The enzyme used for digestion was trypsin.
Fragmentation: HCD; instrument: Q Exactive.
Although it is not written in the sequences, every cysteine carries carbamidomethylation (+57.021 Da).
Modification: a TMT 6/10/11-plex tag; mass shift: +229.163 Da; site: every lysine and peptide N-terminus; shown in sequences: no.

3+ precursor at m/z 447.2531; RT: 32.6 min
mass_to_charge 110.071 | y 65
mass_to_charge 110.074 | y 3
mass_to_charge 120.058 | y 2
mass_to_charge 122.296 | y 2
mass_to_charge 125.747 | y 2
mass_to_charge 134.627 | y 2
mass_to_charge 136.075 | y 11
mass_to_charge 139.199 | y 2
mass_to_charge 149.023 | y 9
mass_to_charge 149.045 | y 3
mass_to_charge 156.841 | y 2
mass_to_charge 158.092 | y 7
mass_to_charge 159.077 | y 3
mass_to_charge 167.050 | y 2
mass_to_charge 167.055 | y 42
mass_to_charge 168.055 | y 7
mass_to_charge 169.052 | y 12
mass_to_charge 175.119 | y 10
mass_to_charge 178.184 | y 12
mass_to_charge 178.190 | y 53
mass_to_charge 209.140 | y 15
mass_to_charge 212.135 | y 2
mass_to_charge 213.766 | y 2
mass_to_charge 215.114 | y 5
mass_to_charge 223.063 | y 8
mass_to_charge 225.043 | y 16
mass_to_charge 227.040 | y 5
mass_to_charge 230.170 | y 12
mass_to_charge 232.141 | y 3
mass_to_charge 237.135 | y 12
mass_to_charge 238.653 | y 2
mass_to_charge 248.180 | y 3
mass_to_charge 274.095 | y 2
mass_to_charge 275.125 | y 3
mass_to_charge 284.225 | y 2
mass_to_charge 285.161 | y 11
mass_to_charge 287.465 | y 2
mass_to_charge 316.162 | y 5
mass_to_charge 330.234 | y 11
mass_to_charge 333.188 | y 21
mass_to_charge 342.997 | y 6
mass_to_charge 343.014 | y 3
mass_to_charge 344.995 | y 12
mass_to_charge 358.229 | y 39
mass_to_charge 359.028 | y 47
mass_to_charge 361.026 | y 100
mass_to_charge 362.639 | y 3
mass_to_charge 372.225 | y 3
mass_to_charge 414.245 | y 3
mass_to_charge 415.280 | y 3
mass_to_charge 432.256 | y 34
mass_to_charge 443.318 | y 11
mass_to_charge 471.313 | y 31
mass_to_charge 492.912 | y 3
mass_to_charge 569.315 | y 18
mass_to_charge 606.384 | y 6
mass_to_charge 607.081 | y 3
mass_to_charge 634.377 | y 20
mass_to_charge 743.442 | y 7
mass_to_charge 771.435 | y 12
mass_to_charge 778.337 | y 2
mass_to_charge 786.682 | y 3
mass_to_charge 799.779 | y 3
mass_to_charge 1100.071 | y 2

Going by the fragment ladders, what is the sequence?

A neutral mass of 1338.737 Da follows from the precursor at m/z 447.2531 with charge 3+.

y ladder, starting at 19.018 for water plus a proton, read from the C-terminus:
y1 175.119: +156.101 = R
y2 232.141: +57.022 = G
y3 333.188: +101.047 = T
y4 432.256: +99.068 = V
y5 569.315: +137.059 = H
Whole peptide (MH+) minus the last y ion: 770.43 = unidentified residues

b ladder from the N-terminus, baseline proton = 1.007:
b1 358.229: +357.222 = Q with the terminal +229.16
b2 471.313: +113.084 = L/I
b3 634.377: +163.064 = Y
b4 771.435: +137.058 = H

Calculated mass 1338.736 Da; matched peptide QIYHHVTGR. Note that the steps do not separate L from I.

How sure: 99%
Annotated peaks: 175.119 -> y1, 232.141 -> y2, 333.188 -> y3, 432.256 -> y4, 569.315 -> y5, 285.161 -> y5²⁺, 358.229 -> b1, 471.313 -> b2, 634.377 -> b3, 771.435 -> b4, 158.092 -> y1-NH3, 215.114 -> y2-NH3, 316.162 -> y3-NH3, 414.245 -> y4-H2O, 330.234 -> a1, 443.318 -> a2, 606.384 -> a3, 743.442 -> a4, 159.077 -> int(TG), 209.140 -> int(HV-CO), 237.135 -> int(HV), 275.125 -> int(HH), 110.071 -> H immonium, 136.075 -> Y immonium, 230.170 -> cleaved tag